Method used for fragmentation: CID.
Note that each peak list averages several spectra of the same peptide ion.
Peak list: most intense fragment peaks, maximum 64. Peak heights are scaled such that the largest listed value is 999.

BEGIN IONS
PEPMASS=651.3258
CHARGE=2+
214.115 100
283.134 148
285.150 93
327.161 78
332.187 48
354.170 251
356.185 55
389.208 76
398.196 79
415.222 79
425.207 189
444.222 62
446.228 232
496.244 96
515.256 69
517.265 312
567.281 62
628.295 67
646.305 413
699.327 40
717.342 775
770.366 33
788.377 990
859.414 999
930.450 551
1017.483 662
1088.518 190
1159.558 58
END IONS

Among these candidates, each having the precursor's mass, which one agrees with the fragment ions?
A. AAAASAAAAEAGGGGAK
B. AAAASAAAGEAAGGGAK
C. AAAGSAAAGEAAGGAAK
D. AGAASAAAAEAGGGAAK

AAAASAAAAEAGGGGAK, labeled A.

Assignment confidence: secure
Peaks accounted for: b3+ 214.115, b4+ 285.150, y4+ 332.187, b5-H2O+ 354.170, y5+ 389.208, b6-H2O+ 425.207, y6+ 446.228, b7-H2O+ 496.244, y7+ 517.265, b8-H2O+ 567.281, y8-H2O+ 628.295, y8+ 646.305, y9-H2O+ 699.327, y9+ 717.342, y10-H2O+ 770.366, y10+ 788.377, y11+ 859.414, y12+ 930.450, y13+ 1017.483, y14+ 1088.518, y15+ 1159.558